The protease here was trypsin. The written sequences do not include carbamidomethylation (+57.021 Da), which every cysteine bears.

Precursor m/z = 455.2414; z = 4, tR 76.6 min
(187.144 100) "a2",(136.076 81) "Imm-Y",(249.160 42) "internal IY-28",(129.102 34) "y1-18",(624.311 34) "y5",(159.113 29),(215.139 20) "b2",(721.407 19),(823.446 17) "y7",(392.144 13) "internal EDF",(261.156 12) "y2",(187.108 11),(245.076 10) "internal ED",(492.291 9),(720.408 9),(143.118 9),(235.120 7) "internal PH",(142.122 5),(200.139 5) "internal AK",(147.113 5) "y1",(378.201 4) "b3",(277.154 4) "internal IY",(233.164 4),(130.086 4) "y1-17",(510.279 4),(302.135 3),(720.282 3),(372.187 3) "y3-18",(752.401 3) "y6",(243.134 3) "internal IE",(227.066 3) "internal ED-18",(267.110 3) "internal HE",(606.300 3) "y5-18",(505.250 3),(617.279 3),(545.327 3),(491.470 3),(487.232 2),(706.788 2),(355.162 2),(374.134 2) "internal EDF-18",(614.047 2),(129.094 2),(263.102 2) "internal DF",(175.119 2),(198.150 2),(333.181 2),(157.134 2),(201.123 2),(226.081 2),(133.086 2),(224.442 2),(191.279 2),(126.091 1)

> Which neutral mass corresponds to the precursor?
Neutral mass: 1816.936 Da; formula: (m/z − 1.00728) × 4.

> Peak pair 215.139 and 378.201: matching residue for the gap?
The interval measures 163.062 and matches tyrosine (Y), residue mass 163.063.

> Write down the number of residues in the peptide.
The peptide has 15 residues.

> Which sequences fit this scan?
  TIYIEDFIAKPHENK, high, 99%

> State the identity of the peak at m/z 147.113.
m/z 147.113 is y1: the last residue (K), charge 1+.